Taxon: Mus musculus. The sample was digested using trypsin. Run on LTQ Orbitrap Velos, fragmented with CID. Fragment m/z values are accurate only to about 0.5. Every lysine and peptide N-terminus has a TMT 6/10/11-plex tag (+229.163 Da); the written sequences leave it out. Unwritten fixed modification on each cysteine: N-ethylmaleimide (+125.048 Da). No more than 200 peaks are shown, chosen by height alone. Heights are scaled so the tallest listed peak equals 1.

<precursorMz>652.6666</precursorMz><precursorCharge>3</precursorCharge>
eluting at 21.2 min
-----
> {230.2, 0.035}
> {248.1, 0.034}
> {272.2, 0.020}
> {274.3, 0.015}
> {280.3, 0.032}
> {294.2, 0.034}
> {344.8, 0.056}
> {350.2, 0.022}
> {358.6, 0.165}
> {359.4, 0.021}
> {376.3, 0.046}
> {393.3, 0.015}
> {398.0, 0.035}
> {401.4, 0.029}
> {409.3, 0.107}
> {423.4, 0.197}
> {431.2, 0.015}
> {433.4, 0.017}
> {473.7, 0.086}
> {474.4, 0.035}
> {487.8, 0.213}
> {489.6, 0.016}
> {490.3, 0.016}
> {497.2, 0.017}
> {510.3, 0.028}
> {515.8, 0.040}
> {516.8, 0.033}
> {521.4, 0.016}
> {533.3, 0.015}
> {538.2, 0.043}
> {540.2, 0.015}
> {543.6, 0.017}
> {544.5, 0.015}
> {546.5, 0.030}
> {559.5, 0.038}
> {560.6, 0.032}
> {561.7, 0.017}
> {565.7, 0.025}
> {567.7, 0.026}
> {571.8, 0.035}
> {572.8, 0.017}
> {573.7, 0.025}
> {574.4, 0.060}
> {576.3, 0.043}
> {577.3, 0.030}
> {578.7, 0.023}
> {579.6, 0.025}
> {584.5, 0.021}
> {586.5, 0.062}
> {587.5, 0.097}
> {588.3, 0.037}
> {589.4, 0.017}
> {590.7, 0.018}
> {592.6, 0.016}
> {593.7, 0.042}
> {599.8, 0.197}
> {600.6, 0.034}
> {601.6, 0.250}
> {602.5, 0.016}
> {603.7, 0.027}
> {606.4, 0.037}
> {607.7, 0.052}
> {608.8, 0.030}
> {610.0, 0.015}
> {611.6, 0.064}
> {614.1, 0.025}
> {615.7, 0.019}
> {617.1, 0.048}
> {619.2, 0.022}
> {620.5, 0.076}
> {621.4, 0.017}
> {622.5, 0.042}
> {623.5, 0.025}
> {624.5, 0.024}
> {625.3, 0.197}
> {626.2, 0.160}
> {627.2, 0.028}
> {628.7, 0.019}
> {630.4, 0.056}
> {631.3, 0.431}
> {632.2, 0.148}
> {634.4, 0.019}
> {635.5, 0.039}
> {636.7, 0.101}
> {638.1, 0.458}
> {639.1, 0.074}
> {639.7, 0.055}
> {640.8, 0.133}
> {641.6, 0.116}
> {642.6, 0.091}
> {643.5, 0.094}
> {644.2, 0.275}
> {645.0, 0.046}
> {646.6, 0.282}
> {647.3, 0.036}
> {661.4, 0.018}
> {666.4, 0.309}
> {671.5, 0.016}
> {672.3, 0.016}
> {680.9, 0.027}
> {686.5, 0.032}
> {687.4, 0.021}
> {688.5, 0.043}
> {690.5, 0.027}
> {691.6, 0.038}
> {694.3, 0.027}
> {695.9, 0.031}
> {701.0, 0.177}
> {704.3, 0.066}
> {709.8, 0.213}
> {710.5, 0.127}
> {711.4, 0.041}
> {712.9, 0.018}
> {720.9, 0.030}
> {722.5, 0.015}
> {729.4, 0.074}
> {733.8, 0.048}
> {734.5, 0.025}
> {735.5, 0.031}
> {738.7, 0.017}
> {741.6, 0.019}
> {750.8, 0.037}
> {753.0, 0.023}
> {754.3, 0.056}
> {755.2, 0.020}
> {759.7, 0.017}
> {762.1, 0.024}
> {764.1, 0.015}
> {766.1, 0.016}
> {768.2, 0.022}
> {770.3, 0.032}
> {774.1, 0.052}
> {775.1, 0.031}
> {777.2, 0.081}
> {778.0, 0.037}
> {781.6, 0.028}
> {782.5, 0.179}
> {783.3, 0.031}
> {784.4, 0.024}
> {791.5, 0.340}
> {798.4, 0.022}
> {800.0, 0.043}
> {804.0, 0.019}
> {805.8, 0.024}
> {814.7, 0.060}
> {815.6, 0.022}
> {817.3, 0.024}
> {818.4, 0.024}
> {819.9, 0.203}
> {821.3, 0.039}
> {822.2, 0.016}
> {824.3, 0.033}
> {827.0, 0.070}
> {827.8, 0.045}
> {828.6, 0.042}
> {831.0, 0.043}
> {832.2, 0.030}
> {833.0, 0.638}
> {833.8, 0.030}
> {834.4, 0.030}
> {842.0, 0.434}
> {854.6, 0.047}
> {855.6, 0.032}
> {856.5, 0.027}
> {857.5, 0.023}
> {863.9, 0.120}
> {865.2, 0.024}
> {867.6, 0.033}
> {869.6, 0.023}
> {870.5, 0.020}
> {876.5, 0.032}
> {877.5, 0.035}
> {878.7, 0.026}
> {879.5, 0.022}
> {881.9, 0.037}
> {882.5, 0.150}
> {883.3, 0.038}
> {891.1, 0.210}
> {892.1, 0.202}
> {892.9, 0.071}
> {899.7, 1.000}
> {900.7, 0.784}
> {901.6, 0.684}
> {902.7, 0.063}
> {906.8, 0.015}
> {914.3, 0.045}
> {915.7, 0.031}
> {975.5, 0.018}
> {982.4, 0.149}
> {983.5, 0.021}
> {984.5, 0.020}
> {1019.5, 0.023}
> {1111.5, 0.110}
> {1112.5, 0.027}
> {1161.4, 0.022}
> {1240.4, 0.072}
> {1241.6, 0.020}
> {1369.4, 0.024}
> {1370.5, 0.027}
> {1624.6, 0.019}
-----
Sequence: KEEECESYTVR (0.99)
Modified residues: only the fixed ones
Molecular formula: C78[13C]8H136N18[15N]2O29S
Mass error: +3.5 ppm
Intensity explained: 27%
Bond coverage: 9 of 10
Protein: Receptor-type tyrosine-protein phosphatase alpha (Ptpra, P18052)
Species: Mus musculus
Order not fixed by the main ion series: V10-R11
Ions assigned: [(358.6, "b2++"), (423.4, "b3++"), (487.8, "b4++"), (538.2, "y4+"), (587.5, "b1+"), (588.3, "b1+ M+1"), (601.6, "b5++"), (625.3, "y5+"), (666.4, "b6++"), (701.0, "b7-H2O++"), (709.8, "b7++"), (754.3, "y6+"), (755.2, "y6+ M+1"), (782.5, "b8-H2O++"), (791.5, "b8++"), (833.0, "b9-H2O++"), (842.0, "b9++"), (882.5, "b10-H2O++"), (982.4, "y7+"), (983.5, "y7+ M+1"), (1111.5, "y8+"), (1112.5, "y8+ M+1")]